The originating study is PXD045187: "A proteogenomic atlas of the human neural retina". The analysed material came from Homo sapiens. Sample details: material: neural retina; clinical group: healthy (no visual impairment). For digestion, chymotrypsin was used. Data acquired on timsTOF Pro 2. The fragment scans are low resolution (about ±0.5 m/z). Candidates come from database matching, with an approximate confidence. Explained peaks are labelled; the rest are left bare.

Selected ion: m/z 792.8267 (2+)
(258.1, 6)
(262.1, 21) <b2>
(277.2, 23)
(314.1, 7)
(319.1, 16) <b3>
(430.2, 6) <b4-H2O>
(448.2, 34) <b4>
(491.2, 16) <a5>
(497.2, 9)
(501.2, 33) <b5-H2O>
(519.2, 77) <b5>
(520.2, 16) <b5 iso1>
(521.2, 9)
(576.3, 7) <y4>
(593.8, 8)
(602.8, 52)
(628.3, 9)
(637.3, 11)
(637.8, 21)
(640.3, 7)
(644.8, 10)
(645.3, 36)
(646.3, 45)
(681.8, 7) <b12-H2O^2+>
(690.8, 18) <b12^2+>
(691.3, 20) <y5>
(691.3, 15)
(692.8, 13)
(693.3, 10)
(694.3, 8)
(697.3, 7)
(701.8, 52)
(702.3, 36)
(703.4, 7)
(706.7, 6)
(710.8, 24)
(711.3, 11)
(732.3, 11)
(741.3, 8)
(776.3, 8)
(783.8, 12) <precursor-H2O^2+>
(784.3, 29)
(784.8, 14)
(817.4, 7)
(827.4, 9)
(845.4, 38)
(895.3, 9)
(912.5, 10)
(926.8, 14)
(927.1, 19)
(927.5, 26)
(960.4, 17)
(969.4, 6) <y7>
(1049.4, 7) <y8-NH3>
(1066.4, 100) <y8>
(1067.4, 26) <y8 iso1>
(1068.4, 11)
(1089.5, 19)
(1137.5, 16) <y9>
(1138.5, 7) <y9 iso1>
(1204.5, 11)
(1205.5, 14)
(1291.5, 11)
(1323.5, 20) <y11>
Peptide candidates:
* TC[Carbamidomethyl]GEAPDYDRSQW	0.90
PTMs: carbamidomethylation on C2; Chemical formula: C66H93N19O25S; Monoisotopic mass: 1583.6311 Da; Precursor error: +4.9 ppm; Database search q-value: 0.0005; Organism: Homo sapiens; Measured neutral mass: 1583.639 Da; Residues the ladder does not order: T1-C2, D7-Y8, R10-Q12